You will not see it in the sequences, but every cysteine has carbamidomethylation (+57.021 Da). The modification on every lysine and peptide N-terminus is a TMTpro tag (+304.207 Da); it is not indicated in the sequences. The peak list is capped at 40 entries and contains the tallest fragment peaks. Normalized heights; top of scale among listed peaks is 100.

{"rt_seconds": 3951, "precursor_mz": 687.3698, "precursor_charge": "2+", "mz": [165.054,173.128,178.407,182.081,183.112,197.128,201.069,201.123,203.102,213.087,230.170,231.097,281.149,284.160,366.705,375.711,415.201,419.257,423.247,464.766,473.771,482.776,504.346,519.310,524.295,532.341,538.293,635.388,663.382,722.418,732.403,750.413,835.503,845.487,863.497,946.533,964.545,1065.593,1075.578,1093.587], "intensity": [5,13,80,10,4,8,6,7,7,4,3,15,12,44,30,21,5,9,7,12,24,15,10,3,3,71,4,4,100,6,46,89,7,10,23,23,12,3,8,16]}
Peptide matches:
1. GGIMSLTEVY (99%)
Modified residues: only the fixed ones
Formula: C55[13C]7H101N11[15N]2O19S
Precursor mass error: +1.3 ppm
Share of listed intensity explained: 65%
Backbone bonds with an ion: 8 of 9
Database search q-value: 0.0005
From protein: Vacuolar protein-sorting-associated protein 36 (VPS36, Q86VN1)
Protein's organism: Homo sapiens
Cleavage: one end was not made by the enzyme
Order taken from the database: G1-G2
Interpreted peaks: 173.128 is int SL-CO, 182.081 is y1+, 183.112 is int SL-H2O, 201.123 is int SL, 203.102 is int TE-CO, 213.087 is int TE-H2O, 231.097 is int TE, 281.149 is y2+, 419.257 is b2+, 504.346 is a3+, 532.341 is b3+, 635.388 is a4+, 663.382 is b4+, 722.418 is a5+, 732.403 is b5-H2O+, 750.413 is b5+, 835.503 is a6+, 845.487 is b6-H2O+, 863.497 is b6+, 946.533 is b7-H2O+, 964.545 is b7+, 1065.593 is a8+, 1075.578 is b8-H2O+, 1093.587 is b8+

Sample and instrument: This sample is of Homo sapiens origin. Peptides were generated by digestion with trypsin. Fragmentation was carried out by HCD, with Orbitrap Fusion Lumos as the instrument.